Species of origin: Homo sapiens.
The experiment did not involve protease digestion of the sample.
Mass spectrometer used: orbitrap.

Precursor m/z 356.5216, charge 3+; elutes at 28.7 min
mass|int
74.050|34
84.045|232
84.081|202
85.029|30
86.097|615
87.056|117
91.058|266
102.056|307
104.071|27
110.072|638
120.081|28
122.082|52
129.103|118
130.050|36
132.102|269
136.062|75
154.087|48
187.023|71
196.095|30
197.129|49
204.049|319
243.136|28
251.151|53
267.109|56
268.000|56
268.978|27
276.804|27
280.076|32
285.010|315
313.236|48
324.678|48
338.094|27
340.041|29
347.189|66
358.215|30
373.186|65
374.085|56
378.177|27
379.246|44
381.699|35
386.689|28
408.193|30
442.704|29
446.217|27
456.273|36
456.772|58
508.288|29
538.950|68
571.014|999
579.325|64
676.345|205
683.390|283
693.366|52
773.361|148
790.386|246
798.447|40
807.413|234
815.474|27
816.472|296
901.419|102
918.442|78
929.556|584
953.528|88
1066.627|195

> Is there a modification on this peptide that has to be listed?
No, there is none to report.

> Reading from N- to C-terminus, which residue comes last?
Leucine or isoleucine (L/I)

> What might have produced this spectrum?
1. KLHEANNEL	99%

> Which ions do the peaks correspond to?
132.102 (y1), 379.246 (b3), 508.288 (b4), 579.325 (b5), 693.366 (b6), 347.189 (b6²⁺), 807.413 (b7), 243.136 (y2-H2O), 676.345 (b6-NH3), 790.386 (b7-NH3), 918.442 (b8-H2O), 84.045 (imm. E-H2O), 84.081 (imm. K-NH3), 86.097 (imm. L/I), 87.056 (imm. N), 102.056 (imm. E), 110.072 (imm. H)

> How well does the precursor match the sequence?
Calculation gives m/z 356.5209, hence an error of +2.1 ppm.

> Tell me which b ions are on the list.
b3, b4, b5, b6 and b7.